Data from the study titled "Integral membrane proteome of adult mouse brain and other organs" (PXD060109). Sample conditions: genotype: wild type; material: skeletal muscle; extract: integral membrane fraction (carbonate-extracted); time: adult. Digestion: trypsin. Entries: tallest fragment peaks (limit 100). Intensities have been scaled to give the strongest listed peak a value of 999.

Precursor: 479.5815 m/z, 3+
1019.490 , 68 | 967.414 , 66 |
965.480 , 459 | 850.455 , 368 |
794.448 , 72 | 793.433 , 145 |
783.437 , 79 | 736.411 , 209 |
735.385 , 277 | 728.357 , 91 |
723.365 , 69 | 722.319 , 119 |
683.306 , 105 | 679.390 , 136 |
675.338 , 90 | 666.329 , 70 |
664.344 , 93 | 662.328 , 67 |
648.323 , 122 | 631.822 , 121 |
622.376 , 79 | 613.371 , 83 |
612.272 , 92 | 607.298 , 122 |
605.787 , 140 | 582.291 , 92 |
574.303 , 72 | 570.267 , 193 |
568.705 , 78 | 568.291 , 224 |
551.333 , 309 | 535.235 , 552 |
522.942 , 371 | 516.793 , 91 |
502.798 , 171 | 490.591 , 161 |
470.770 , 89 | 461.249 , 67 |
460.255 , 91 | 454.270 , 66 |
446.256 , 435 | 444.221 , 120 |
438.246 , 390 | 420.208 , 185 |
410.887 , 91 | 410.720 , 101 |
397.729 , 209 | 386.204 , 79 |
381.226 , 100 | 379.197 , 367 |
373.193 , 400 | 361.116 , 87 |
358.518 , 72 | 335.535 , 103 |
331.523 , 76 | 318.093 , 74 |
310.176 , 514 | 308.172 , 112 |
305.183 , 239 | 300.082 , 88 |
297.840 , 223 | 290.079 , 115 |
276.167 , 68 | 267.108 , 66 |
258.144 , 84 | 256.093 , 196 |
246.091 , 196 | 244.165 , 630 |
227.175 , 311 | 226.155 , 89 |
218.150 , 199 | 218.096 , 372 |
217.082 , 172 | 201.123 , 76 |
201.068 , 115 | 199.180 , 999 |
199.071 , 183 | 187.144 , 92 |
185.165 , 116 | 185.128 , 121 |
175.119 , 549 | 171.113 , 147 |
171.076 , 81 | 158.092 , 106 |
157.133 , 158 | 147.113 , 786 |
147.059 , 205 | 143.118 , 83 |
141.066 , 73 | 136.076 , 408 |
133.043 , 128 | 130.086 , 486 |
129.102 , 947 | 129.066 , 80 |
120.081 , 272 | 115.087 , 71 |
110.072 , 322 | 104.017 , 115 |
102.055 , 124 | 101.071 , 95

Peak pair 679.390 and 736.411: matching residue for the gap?
A residue mass of 57.021, that of glycine (G), matches the observed gap of 57.021.

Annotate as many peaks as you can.
ion	m/z
y1	147.113
y2	244.165
y3	381.226
y4	438.246
y5	551.333
y5(2+)	276.167
y7	679.390
y8	736.411
y9	793.433
y10	850.455
y11	965.480
y12(2+)	570.267
y13(2+)	605.787
y14(2+)	662.328
b2	227.175
y1-H2O	129.102
y1-NH3	130.086
y2-H2O	226.155
a2	199.180
internal-LGH	308.172
internal-AC[Propionamide]D	361.116
imm(H)	110.072

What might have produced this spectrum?
- IIAC[Propionamide]DGGGGALGHPK	90%

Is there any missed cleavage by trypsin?
None were missed.

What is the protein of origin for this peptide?
NADH dehydrogenase [ubiquinone] iron-sulfur protein 6, mitochondrial (Ndufs6, P52503), residues 76 to 90.

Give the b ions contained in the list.
b2.